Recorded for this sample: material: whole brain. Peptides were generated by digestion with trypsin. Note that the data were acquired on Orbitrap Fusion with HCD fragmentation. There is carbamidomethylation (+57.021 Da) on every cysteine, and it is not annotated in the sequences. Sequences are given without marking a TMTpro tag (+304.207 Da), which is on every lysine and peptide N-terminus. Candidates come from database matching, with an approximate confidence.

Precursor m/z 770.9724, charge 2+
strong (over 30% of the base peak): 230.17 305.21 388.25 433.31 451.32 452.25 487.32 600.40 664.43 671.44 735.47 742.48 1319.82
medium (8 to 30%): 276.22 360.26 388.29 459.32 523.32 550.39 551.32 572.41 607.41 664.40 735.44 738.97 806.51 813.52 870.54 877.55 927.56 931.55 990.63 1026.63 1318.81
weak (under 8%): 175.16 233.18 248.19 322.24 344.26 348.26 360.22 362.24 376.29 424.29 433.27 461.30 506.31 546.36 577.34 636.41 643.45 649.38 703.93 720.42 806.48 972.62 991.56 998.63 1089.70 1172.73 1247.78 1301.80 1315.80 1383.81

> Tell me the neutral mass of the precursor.
1539.930 Da, found by subtracting 1.00728 from the m/z and multiplying the difference by 2.

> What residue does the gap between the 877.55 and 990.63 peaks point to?
Between the peaks lies a gap of 113.08, matching leucine or isoleucine (L/I), for which the residue mass is 113.08.

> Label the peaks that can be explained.
tag ion (305.21); y1-H2O (433.31); y1 (451.32); b1 (452.25); b2-CH4SO (487.32); a2 (523.32); y2 (550.39); b2 (551.32); b3-CH4SO (600.40); y3 (607.41); a3 (636.41); b3 (664.40); y4 (664.43); b4-CH4SO (671.44); b4 (735.44); y5 (735.47); p-CH4SO++ (738.97); b5-CH4SO (742.48); b5 (806.48); y6 (806.51); b6-CH4SO (813.52); b7-CH4SO (870.54); y7 (877.55); b8-CH4SO (927.56); y8 (990.63); b8 (991.56); b9-CH4SO (1026.63); y9 (1089.70)

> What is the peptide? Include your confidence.
M[+15.9949]VLAAAGGVK
How sure: secure, 99%

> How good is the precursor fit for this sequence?
Referenced to the computed m/z of 770.9725, the error is -0.1 ppm.

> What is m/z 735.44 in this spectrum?
m/z 735.44, ion b4, the first 4 residues (MVLA), charge 1+.

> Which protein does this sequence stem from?
Cytochrome b-c1 complex subunit 1, mitochondrial (Uqcrc1, Q68FY0), residues 229 to 238.